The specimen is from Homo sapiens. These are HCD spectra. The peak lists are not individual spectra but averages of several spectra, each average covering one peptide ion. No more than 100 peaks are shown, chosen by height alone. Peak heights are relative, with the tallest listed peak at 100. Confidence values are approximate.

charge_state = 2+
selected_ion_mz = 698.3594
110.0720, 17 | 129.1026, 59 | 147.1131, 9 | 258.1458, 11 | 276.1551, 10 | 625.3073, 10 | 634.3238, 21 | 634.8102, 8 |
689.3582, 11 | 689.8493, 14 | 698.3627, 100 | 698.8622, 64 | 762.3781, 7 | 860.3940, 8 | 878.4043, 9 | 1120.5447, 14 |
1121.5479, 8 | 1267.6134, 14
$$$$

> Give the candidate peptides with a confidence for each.
KFNKEDTKEEK
Confidence in the match: 0.99

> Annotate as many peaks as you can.
129.1026 y1-18, 147.1131 y1, 258.1458 y2-18, 276.1551 y2, 625.3073 b10^2+, 689.3582 precursor-18^2+, 689.8493 precursor-17^2+, 698.3627 precursor^2+, 698.8622 precursor^2+ M+1, 762.3781 b6, 860.3940 y7-18, 878.4043 y7, 1120.5447 b9, 1121.5479 b9 M+1, 1267.6134 y10

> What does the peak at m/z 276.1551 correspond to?
It is y2 at m/z 276.1551: the last 2 residues (EK), charge 1+.

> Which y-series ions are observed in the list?
y1, y2, y7 and y10.